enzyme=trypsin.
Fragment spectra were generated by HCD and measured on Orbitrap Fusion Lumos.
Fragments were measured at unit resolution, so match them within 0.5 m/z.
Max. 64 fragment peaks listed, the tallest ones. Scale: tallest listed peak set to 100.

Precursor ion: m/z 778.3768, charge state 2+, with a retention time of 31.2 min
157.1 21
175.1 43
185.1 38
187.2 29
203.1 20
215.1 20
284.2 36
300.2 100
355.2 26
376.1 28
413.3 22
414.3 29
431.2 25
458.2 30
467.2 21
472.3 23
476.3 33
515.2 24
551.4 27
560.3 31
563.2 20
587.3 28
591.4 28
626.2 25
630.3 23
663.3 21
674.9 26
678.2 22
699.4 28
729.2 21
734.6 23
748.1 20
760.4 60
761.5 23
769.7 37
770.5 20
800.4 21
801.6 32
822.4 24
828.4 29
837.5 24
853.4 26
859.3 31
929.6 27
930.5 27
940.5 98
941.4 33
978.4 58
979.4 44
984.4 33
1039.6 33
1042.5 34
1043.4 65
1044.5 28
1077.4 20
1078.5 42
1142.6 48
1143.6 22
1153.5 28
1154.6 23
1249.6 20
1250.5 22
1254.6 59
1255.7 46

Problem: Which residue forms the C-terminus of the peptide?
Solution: The residue is lysine (K).

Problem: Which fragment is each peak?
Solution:
mz,ion
940.5,y8
1254.6,y11
1255.7,y11+i
175.1,a2
185.1,b2-H2O
769.7,prec-H2O^2
284.2,b3-H2O
941.4,y8+i
1039.6,y9
476.3,y4
1153.5,y10
591.4,y5
853.4,y7
1154.6,y10+i
203.1,b2

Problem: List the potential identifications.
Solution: TTVTNVSFDDESIK
Certainty: confident, 99%
Runners-up: none